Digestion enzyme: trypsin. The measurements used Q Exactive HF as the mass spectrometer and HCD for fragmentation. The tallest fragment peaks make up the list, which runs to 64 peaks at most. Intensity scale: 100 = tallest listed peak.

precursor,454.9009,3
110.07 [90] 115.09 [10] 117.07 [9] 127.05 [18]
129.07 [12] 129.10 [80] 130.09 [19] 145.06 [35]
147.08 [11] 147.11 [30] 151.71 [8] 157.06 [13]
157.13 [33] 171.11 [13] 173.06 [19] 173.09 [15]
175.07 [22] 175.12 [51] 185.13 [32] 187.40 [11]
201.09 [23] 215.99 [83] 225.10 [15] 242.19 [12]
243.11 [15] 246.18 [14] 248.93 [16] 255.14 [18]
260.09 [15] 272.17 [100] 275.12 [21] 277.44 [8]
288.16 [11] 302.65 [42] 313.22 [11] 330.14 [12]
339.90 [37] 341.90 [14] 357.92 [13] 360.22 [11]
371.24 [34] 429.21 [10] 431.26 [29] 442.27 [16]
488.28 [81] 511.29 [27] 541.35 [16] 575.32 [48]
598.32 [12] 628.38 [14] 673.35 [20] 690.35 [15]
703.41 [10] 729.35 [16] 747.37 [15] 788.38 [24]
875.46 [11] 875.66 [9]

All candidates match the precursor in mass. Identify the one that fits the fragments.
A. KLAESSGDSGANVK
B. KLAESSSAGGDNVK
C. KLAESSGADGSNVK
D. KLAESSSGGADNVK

Answer: A

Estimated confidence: 99%
Matched peaks: 147.11: y1, 246.18: y2, 360.22: y3, 431.26: y4, 488.28: y5, 575.32: y6, 288.16: y6++, 690.35: y7, 747.37: y8, 242.19: b2, 313.22: b3, 442.27: b4, 673.35: b7, 788.38: b8, 129.10: y1-H2O, 130.09: y1-NH3, 729.35: y8-H2O, 511.29: b5-H2O, 598.32: b6-H2O, 429.21: b9-H2O++, 243.11: GAN internal, 260.09: SGD internal, 330.14: SGAN internal